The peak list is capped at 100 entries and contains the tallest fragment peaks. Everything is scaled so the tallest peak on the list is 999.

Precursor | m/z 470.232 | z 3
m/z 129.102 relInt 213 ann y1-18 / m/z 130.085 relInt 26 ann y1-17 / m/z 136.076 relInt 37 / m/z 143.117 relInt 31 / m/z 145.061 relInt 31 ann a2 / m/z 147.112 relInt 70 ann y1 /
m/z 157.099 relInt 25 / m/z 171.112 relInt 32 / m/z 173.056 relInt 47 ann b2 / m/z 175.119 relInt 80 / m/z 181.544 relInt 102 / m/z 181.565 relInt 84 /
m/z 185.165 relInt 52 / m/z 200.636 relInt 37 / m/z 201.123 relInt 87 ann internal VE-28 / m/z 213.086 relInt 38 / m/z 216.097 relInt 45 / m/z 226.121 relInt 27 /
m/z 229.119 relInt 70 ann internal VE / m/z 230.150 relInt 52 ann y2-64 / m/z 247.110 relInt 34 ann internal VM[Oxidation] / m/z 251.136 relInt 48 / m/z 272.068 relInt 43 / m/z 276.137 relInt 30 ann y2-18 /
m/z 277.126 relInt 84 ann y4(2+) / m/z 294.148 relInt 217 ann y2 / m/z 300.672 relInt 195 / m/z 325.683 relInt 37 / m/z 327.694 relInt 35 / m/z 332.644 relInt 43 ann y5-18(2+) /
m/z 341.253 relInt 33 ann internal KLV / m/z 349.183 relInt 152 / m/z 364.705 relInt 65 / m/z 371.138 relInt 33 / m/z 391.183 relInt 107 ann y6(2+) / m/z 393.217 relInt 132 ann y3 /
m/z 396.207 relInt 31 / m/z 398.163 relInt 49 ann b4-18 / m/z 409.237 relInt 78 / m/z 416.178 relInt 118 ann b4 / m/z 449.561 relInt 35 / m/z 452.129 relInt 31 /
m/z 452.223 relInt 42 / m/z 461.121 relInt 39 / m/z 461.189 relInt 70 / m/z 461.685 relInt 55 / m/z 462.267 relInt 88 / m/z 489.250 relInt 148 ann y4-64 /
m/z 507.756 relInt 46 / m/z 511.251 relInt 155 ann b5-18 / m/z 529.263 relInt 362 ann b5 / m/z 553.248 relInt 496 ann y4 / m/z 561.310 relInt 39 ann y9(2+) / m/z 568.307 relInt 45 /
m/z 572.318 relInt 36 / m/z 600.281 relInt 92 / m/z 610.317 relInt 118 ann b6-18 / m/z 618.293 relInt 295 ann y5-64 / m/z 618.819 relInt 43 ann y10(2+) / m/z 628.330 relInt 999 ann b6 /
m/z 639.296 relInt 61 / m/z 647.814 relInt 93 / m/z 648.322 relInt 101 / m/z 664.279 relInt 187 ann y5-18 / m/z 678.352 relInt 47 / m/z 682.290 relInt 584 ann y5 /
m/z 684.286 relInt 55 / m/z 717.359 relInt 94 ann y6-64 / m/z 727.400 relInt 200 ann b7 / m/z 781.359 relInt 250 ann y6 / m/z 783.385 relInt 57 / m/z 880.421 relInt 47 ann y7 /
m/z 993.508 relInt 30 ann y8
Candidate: DGDKLVVEC[Carbamidomethyl]VM[Oxidation]K
Assignment confidence: 99%
PTMs: carbamidomethylation on C9 and oxidation on M11
Molecular formula: C58H101N15O21S2
Monoisotopic mass: 1407.6738 Da
Share of listed intensity explained: 70%
Cleavages seen: 10 of 11
Protein match: Fatty acid-binding protein, adipocyte (Fabp4, P04117)
Position in protein: 110-121
Taxon: Mus musculus
Order not shown by the fragments: D1-G2

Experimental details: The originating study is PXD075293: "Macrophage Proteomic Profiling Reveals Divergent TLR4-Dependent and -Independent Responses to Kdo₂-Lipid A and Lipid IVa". Material from Mus musculus was analysed. Immortalized mouse bone-marrow-derived macrophages were stimulated with hexa-acylated Kdo2-lipid A or tetra-acylated lipid IVa extracellularly, by transfection, or by Pam3CSK4 priming followed by transfection (non-canonical inflammasome stimulation), and profiled by label-free proteomics. These runs are a pilot comparing acyloxyacyl hydrolase (AOAH) knockout and wild-type macrophages under double stimulation with Kdo2-lipid A. Sample conditions: strain: immortalized bone-marrow-derived macrophages (iBMDM); material: cells; genotype: AOAH knockout; treatment: Pam3CSK4 priming then transfected Kdo2-lipid A (double stimulation); time: 6 h priming then 24 h transfection. The protease used was trypsin. These are HCD spectra acquired on LTQ Orbitrap Elite.